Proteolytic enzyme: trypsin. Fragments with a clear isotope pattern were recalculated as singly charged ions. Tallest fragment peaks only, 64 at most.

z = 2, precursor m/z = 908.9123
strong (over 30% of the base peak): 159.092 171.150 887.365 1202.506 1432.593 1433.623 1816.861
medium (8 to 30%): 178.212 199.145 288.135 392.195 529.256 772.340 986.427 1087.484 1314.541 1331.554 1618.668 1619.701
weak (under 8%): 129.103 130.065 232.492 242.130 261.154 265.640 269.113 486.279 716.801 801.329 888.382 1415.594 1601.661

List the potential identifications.
  VVWTEDTVDNEHMNK (near certain, 99%)

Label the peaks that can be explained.
y1-18 129.103; immonium W 159.092; a2 171.150; b2 199.145; y2 261.154; internal-WT 288.135; y3 392.195; b4 486.279; y4 529.256; y12(2+) 716.801; y6 772.340; y13-17(2+) 801.329; y7 887.365; y8 986.427; y9 1087.484; y10 1202.506; y11-17 1314.541; y11 1331.554; y12-17 1415.594; y12 1432.593; y13-17 1601.661; y13 1618.668

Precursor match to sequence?
Expected m/z 908.9122; deviation +0.2 ppm.

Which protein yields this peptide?
LOW QUALITY PROTEIN: succinate--hydroxymethylglutarate CoA-transferase (LOC118273415, A0A9R0EVA7, Spodoptera frugiperda), residues 451 to 465; the same sequence is also encoded elsewhere (other genes: 2).